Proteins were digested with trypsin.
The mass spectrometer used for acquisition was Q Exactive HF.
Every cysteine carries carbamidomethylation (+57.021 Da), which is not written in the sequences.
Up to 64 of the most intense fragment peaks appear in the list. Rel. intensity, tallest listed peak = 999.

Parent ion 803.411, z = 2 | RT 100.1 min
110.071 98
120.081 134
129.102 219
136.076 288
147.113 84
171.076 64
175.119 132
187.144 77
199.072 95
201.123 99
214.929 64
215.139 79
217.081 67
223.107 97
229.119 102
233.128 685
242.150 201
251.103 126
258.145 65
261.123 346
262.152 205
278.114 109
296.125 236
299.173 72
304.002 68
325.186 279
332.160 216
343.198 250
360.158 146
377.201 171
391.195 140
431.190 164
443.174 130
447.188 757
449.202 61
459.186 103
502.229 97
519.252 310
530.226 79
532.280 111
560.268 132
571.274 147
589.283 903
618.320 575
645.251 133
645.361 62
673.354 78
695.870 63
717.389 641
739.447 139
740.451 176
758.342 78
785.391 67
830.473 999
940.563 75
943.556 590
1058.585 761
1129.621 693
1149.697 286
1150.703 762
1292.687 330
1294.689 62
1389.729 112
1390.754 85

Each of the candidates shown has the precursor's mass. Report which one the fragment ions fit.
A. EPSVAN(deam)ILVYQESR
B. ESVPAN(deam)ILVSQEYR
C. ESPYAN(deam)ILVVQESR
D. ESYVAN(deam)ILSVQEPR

Which one? C, ESPYAN(deam)ILVVQESR.

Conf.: 99%
Assignments:
mz,ion
136.076,immonium Y
175.119,y1+
199.072,b2-H2O+
201.123,N(deam)I-CO internal
217.081,b2+
229.119,N(deam)I internal
233.128,PY-CO internal
261.123,PY internal
262.152,y2+
296.125,b3-H2O+
332.160,PYA internal
391.195,y3+
447.188,PYAN(deam) internal
459.186,b4-H2O+
502.229,y4-NH3+
519.252,y4+
530.226,b5-H2O+
560.268,PYAN(deam)I internal
618.320,y5+
645.251,b6-H2O+
673.354,PYAN(deam)IL internal
717.389,y6+
758.342,b7-H2O+
830.473,y7+
943.556,y8+
1058.585,y9+
1129.621,y10+
1292.687,y11+
1389.729,y12+